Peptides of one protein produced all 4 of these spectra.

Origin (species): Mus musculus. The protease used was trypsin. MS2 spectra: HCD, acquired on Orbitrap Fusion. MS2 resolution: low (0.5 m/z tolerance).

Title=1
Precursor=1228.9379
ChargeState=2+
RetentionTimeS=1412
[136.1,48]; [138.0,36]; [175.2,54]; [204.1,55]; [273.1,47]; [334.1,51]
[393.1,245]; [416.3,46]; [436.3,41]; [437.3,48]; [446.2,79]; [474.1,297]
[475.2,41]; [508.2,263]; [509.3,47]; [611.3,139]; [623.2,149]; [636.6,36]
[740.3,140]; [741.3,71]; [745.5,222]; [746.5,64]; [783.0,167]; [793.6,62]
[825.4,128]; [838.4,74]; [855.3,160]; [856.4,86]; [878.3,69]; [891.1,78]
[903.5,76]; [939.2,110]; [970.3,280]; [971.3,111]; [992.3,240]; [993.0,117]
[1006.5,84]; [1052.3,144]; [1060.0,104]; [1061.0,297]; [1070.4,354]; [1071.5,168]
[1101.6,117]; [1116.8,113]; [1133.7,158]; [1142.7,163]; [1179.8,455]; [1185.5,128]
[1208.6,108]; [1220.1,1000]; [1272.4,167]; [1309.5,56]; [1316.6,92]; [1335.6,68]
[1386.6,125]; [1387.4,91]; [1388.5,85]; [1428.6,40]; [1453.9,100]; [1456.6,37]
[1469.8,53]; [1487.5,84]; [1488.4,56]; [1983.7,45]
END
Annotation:
  175.2 y1
  393.1 y3
  508.2 y4
  623.2 y5
  825.4 y7
  939.2 y8
  1070.4 y9
  1386.6 y12
  1487.5 y13
  1983.7 y17
  992.3 y17(2+)
  1061.0 y18(2+)
  1142.7 y19(2+)
  474.1 b3
  611.3 b4
  740.3 b5
  855.3 b6
  970.3 b7
  446.2 a3
  1185.5 b9 or y10
  1272.4 y11 or b10
  1220.1 p-H2O(2+)
  136.1 imm. Y
  475.2 b3 iso1
  509.3 y4 iso1
  741.3 b5 iso1
  856.4 b6 iso1
  971.3 b7 iso1
  1488.4 y13 iso1
Proposed peptide: (ac)-MYHHEDDTNSDMNSDDDMSR
Estimated probability: 0.99

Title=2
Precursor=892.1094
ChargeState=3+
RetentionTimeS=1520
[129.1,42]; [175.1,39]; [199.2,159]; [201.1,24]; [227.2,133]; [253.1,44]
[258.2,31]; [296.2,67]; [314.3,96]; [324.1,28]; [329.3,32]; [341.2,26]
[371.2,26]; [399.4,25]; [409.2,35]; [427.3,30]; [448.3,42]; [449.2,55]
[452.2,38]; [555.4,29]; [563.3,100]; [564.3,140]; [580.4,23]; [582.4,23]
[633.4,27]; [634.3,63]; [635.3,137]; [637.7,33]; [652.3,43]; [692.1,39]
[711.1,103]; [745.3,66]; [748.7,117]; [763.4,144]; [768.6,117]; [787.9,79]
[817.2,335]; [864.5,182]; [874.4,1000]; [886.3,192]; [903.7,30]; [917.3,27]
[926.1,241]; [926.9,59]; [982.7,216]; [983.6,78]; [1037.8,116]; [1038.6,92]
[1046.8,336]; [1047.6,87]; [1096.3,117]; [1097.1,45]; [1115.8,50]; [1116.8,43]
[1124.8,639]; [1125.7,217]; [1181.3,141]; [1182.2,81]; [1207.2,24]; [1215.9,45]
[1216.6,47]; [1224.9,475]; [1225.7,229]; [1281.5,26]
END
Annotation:
  452.2 y8(2+)
  564.3 y10(2+)
  711.1 y12(2+)
  768.6 y13(2+)
  926.1 y16(2+)
  982.7 y17(2+)
  1046.8 y18(2+)
  1096.3 y19(2+)
  1124.8 y20(2+)
  1181.3 y21(2+)
  1224.9 y22(2+)
  227.2 b2
  314.3 b3
  427.3 b4
  635.3 b17(3+)
  1207.2 b22(2+)
  296.2 b3-H2O
  409.2 b4-H2O
  199.2 a2
  1037.8 y18-H2O(2+) or y18-NH3(2+)
Proposed peptide: LLSLGVQLAEDDRHSHMTQGHSSR
Estimated probability: 0.99

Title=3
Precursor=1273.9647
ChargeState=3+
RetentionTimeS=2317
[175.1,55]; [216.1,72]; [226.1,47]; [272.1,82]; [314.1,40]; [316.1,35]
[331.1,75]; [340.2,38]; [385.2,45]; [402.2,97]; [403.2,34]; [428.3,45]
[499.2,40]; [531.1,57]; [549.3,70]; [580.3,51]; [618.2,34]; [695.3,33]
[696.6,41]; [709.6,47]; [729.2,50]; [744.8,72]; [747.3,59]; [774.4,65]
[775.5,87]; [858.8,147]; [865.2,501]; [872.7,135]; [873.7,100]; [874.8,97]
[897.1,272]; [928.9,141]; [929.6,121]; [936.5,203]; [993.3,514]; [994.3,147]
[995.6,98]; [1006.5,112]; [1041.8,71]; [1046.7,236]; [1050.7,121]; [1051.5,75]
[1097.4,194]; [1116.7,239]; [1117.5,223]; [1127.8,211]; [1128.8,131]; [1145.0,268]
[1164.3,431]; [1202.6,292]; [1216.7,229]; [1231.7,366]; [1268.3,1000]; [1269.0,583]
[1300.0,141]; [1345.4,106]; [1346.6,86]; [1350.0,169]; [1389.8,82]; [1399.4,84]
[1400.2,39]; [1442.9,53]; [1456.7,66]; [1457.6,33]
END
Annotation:
  580.3 y4
  709.6 y5
  936.5 y7
  1389.8 y11
  865.2 y14(2+)
  928.9 y15(2+)
  993.3 y16(2+)
  1050.7 y17(2+)
  1300.0 y21(2+)
  1350.0 y22(2+)
  1399.4 y23(2+)
  1097.4 y27(3+)
  1164.3 y29(3+)
  1202.6 y30(3+)
  216.1 b2
  331.1 b3
  402.2 b4
  531.1 b5
  618.2 b6
  1046.7 b18(2+)
  1442.9 b25(2+)
  314.1 b3-NH3
  385.2 b4-NH3
  1006.5 b9-NH3
  1268.3 p-H2O(3+)
  403.2 b4 iso1
Proposed peptide: SQDAESYQNVVELKEDKKPQNPIQDNLENYRK
Estimated probability: 0.99

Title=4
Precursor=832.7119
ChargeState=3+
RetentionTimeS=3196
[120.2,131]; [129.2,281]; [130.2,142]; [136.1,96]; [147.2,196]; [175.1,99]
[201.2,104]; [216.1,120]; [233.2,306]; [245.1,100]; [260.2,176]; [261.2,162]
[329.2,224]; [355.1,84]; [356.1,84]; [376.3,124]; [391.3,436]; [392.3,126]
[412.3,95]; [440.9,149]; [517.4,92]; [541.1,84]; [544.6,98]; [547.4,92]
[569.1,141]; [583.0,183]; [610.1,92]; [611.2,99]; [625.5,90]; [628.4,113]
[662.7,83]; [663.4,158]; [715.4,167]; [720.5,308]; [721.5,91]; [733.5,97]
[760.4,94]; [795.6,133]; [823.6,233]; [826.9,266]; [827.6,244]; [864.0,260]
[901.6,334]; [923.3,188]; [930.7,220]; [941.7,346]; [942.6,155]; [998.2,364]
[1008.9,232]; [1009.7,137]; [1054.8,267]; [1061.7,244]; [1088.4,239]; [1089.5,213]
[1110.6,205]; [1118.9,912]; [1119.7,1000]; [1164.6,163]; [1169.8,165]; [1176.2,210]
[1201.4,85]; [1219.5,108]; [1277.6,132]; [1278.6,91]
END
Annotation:
  147.2 y1
  412.3 y3
  541.1 y4
  628.4 y5
  715.4 y6
  1088.4 y10
  1219.5 y11
  930.7 y17(2+)
  1118.9 y20(2+)
  547.4 b9(2+)
  1164.6 b10
  1277.6 b11
  733.5 b13(2+)
  233.2 a2
  376.3 b3 or b6(2+)
  583.0 b10(2+) or y16(3+)
  826.9 p-H2O(3+)
  120.2 imm. F
  1278.6 b11 iso1
Proposed peptide: LFDFNNARDALMGNSDSSEHQK
Estimated probability: 0.99

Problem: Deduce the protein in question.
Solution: Paternally-expressed gene 3 protein (Peg3, Q3URU2).